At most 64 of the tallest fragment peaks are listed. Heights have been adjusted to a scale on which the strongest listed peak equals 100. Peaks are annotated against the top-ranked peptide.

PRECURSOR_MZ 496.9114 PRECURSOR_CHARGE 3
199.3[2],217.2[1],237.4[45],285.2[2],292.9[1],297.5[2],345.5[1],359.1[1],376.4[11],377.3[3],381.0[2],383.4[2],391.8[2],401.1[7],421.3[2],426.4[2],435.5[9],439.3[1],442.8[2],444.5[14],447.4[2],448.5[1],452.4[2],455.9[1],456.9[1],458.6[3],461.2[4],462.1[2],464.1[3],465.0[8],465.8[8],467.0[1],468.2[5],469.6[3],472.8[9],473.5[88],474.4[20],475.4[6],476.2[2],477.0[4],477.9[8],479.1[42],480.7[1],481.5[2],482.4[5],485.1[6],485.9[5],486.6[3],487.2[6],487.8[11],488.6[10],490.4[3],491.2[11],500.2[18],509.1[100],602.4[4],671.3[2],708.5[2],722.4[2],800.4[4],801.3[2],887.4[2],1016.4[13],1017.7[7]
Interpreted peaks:
| m/z | ion |
|---|---|
| 237.4 | y2++ |
| 376.4 | y1+ |
| 435.5 | b8-H2O++ |
| 444.5 | b8++ |
| 473.5 | y2+ |
| 474.4 | y2+ isotope |
| 491.2 | prec-H2O+++ |
| 500.2 | b9-H2O++ or b9-NH3++ |
| 509.1 | b9++ |
| 602.4 | y3+ |
| 800.4 | b7+ |
| 801.3 | b7+ isotope |
| 1016.4 | b9+ |
Likeliest peptide: LHSGEM(ox)ESEPK(tmt)
Reliability: fairly confident, 95%
Mods: oxidation on M6 and a TMT 6/10/11-plex tag on K11 | Monoisotopic mass: 1487.7129 Da | Explained intensity: 61% | Taxon: Mus musculus | Measured neutral mass: 1487.712 Da | Residues whose order the peaks leave open: L1-E7

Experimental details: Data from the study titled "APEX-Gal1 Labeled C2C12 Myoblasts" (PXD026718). The sample analysed here came from Mus musculus. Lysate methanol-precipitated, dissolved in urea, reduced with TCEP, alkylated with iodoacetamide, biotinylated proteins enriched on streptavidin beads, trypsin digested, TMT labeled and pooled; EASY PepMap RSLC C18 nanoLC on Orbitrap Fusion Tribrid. Experimental condition: strain: C2C12; material: myoblast cells; treatment: APEX-galectin-1 proximity labeling; extract: streptavidin enrichment of biotinylated proteins. The proteins had been digested by trypsin. Peptides were fragmented with CID and the spectra were recorded on Orbitrap Fusion. The fragment scans are low resolution (about ±0.5 m/z).